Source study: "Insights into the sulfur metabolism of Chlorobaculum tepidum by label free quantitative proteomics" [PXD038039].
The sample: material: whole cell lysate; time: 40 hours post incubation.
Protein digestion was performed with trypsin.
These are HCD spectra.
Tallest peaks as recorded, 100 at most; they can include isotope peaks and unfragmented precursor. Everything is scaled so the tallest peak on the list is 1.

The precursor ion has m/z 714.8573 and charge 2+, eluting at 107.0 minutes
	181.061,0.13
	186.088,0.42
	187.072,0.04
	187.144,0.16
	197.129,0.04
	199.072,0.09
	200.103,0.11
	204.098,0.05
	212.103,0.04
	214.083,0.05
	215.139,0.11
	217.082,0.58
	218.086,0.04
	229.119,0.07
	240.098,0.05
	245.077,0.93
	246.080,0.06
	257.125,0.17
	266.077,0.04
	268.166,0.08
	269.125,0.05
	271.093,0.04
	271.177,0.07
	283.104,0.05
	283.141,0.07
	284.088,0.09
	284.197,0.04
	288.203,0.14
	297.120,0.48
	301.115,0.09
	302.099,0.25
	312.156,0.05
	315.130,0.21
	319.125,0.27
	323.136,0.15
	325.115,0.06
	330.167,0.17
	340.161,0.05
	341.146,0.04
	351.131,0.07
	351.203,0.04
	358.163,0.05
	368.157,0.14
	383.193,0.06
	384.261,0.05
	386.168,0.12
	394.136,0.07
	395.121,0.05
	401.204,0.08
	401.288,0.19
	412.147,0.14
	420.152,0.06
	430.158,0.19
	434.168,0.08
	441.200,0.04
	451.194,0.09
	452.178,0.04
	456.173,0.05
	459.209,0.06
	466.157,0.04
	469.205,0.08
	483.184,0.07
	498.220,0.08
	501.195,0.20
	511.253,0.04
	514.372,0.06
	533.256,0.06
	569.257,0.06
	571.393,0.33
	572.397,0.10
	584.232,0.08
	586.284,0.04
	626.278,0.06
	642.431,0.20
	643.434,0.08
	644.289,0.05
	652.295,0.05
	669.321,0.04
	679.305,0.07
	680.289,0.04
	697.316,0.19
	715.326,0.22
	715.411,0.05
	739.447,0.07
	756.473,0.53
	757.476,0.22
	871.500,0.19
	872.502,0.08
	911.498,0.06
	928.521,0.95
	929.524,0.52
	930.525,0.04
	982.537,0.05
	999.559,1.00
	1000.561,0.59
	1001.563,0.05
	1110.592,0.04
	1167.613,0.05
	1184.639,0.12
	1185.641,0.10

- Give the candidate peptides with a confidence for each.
  DEGQAGDNAGLLLR
Confidence: confident
Other possibilities: none

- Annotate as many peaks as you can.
  186.088 -> int GQ | 187.072 -> int EG | 200.103 -> int QA | 217.082 -> a2 | 218.086 -> a2 M+1 | 245.077 -> b2 | 246.080 -> b2 M+1 | 257.125 -> int GQA | 271.177 -> y2-NH3 | 284.088 -> b3-H2O | 284.197 -> int GLL | 288.203 -> y2 | 297.120 -> int EGQ-H2O | 301.115 -> int DNA | 302.099 -> b3 | 315.130 -> int EGQ | 384.261 -> y3-NH3 | 386.168 -> int EGQA | 401.288 -> y3 | 412.147 -> b4-H2O | 430.158 -> b4 | 483.184 -> b5-H2O | 501.195 -> b5 | 514.372 -> y4 | 571.393 -> y5 | 572.397 -> y5 M+1 | 642.431 -> y6 | 643.434 -> y6 M+1 | 739.447 -> y7-NH3 | 756.473 -> y7 | 757.476 -> y7 M+1 | 871.500 -> y8 | 872.502 -> y8 M+1 | 911.498 -> y9-NH3 | 928.521 -> y9 | 929.524 -> y9 M+1 | 930.525 -> y9 M+2 | 982.537 -> y10-NH3 | 999.559 -> y10 | 1000.561 -> y10 M+1 | 1001.563 -> y10 M+2 | 1110.592 -> y11-NH3 | 1167.613 -> y12-NH3 | 1184.639 -> y12 | 1185.641 -> y12 M+1

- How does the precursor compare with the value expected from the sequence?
  Compared with the calculated m/z (714.8575), the error amounts to -0.3 ppm.

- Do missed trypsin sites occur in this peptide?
  Zero.

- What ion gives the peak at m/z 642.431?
  At m/z 642.431 the ion is y6, which denotes the last 6 residues (AGLLLR), charge 1+.